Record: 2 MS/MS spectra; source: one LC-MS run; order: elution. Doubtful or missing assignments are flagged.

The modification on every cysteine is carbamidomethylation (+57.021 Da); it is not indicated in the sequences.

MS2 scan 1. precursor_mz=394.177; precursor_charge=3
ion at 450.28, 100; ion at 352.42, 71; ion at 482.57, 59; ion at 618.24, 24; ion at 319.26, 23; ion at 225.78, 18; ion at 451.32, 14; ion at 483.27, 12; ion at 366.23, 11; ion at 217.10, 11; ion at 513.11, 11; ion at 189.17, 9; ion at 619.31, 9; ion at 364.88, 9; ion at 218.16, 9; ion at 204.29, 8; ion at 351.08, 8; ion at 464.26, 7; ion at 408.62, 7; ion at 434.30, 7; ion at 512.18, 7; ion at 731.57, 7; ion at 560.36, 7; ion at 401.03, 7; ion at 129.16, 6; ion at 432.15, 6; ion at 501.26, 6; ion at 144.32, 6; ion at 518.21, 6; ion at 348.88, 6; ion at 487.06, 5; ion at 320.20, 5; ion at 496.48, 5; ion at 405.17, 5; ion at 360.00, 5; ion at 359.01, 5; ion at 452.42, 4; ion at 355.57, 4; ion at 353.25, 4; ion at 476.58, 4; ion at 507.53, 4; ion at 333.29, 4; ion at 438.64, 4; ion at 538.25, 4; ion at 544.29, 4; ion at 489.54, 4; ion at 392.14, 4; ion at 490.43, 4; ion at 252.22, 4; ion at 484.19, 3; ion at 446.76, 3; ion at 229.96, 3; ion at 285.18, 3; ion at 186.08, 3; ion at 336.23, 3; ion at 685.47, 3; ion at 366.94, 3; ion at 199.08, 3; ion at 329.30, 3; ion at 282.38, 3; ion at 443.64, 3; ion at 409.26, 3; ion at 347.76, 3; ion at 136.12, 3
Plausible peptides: no reliable match

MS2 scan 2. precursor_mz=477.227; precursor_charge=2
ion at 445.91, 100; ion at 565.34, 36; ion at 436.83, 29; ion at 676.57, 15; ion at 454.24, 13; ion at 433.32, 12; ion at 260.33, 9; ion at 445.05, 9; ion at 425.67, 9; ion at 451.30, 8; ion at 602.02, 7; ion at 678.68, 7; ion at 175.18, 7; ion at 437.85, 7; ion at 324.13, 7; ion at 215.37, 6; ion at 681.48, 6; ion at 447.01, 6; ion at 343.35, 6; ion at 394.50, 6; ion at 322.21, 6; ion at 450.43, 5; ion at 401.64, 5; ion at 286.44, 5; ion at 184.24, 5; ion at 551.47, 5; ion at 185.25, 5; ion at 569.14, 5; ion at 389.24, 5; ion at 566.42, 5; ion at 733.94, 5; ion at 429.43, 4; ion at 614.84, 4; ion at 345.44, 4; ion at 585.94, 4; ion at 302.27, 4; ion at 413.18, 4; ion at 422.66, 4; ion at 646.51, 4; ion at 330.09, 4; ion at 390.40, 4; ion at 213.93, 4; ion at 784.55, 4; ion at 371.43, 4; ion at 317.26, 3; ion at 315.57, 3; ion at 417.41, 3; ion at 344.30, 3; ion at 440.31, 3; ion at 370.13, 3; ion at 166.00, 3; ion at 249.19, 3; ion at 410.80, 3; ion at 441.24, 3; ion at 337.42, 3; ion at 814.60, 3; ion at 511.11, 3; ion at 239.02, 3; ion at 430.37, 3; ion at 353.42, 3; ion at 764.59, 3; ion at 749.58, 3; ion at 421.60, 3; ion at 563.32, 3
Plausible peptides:
1) FGALGGGCSK	25%
Fragment assignments:
371.43,b4-H2O
389.24,b4
433.32,y4-H2O
451.30,y4
565.34,y6
566.42,y6 iso1
749.58,y8

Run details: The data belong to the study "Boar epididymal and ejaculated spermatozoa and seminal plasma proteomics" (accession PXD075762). This sample is of Sus scrofa domesticus origin. Experimental condition: strain: Pietrain; material: epididymal spermatozoa; health: mature fertile; fraction: gel band 16; extract: SDS extraction, SDS-PAGE in-gel tryptic digest. Proteolysis: trypsin. Fragmentation: CID; instrument: LTQ Orbitrap Velos. Expect fragment mass errors of up to 0.5 m/z.